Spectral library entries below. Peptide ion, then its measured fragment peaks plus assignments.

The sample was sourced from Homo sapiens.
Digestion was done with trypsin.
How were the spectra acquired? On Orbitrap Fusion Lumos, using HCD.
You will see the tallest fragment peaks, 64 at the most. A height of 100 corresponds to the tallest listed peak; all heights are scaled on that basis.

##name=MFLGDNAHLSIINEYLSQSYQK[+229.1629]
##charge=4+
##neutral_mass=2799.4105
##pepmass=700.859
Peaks
110.0710;12[H immonium] 120.0804;37[F immonium] 136.0753;100[Y immonium]
178.3259;29 201.1228;8[LS internal] 206.0997;15
216.0972;19[SQ internal] 223.1071;13 226.0824;8[NE-H2O internal]
228.1332;7[IN internal] 230.1700;38[intact tag] 244.0928;17[NE internal]
249.1599;7 251.1210;83[a2] 279.1158;35[b2]
285.1194;11[SQS-H2O internal] 303.1315;8[SQS internal] 357.1403;15
375.1538;7 376.2757;95[y1] 433.2961;17
447.3133;9 473.3278;11 487.3095;22[y2-NH3]
498.8071;7 504.3350;84[y2] 537.3156;15
582.8006;8 596.8669;7 608.2766;10
632.3846;11 639.3259;9 657.9139;16
667.3973;53[y3] 685.7262;7 713.8572;7[b13^2+]
721.3583;8 736.4185;7[y4-H2O] 754.4276;61[y4]
778.3844;14[b14^2+] 787.4335;7 808.3992;11
860.9604;7 865.4636;11[y5-NH3] 874.5001;6
882.4898;11[y5] 903.4833;9 913.5436;45
921.4844;14 934.4839;7 952.4976;8[y6-NH3]
969.5224;29[y6] 972.5202;8 999.4755;7[b9]
1034.5594;7 1035.5302;12 1085.5985;11
1086.5144;11[b10] 1148.6001;9 1164.5718;13
1181.5948;10 1199.5928;11[b11] 1277.6493;14
1312.6711;12[b12]
//
Conf.: 0.99

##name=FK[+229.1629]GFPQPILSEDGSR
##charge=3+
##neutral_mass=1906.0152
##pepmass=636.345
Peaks
115.0865;12 120.0808;24[F immonium] 175.1189;5[y1]
177.1024;5 178.3184;6 178.3385;4
183.1492;16[PI-CO internal] 198.1239;7[PQ-CO internal] 211.1441;7[PI internal]
217.1339;2 226.1186;26[PQ internal] 230.1704;17[intact tag]
301.6969;4 313.2449;2 315.2601;3
319.1730;30[y3] 324.2292;2[PIL internal] 330.2078;2
330.2704;2 341.2187;17 343.2552;7
357.2140;2 376.2763;7 386.2610;7
389.7456;15 403.7443;2[b5^2+] 415.2869;2[K[+229.1629]G internal]
434.2003;6[y4] 443.2826;11 445.2614;5
453.7743;14 467.7708;3[b6^2+] 471.3140;4
487.2533;3[y9^2+] 489.3250;3 505.3344;13[b2]
516.2989;3[b7^2+] 534.3593;6[a3] 553.7095;3
562.3558;29[b3] 563.2411;3[y5] 590.3514;5
591.2940;3[y11-NH3^2+] 592.0521;3 650.2744;19[y6]
669.8870;3 673.3914;2 681.4291;40[a4]
692.0950;3 709.4233;43[b4] 763.3578;34[y7]
787.4651;2 806.4799;2[b5] 823.5009;3
876.4417;13[y8] 906.5347;4[a6] 934.5332;12[b6]
955.4816;5[y9-H2O] 956.4717;3[y9-NH3] 973.4937;100[y9]
1084.5247;9[y10-NH3] 1101.5479;4[y10] 1163.5586;3
1198.6024;10[y11]
//
Conf.: 0.99